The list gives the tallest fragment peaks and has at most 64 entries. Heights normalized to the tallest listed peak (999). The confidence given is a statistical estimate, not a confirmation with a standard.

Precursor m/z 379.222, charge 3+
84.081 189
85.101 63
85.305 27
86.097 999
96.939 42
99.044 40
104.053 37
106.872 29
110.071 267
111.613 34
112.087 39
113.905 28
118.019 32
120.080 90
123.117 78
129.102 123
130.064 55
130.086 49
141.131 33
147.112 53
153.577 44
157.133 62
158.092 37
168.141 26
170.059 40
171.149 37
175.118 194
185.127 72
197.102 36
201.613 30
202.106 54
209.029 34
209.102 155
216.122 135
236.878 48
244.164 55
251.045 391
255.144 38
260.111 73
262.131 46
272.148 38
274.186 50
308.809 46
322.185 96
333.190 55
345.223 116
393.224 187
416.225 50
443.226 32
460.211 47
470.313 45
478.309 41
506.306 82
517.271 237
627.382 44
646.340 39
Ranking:
1. HALALLGDAVR, confident, 99%
Modifications: none
Elemental formula: C50H86N16O14
Explained intensity: 52%
Cleavages seen: 8 of 10
Source protein: Bifunctional protein PutA (putA, A0A0K2GCA8)
Fragment matches: 175.118 y1, 274.186 y2, 345.223 y3, 517.271 y5, 209.102 b2, 322.185 b3, 393.224 b4, 506.306 b5, 158.092 y1-NH3, 443.226 y4-NH3, 478.309 a5, 157.133 int AL-CO, 185.127 int AL, 86.097 immonium L/I, 110.071 immonium H, 112.087 immonium R-NH3

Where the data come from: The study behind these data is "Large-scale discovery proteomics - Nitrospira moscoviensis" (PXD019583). The sample was obtained from Nitrospira moscoviensis. The sample: run type: fraction series; strain: M-1; genome: NZ_CP011801.1; material: cells; medium: NOB mineral salts medium with nitrite; setting: membrane bioreactor, steady state; extract: soluble protein fraction, high pH reversed-phase fractionated; fraction: high pH fraction 6. Protease used: trypsin. The instrument was Q Exactive.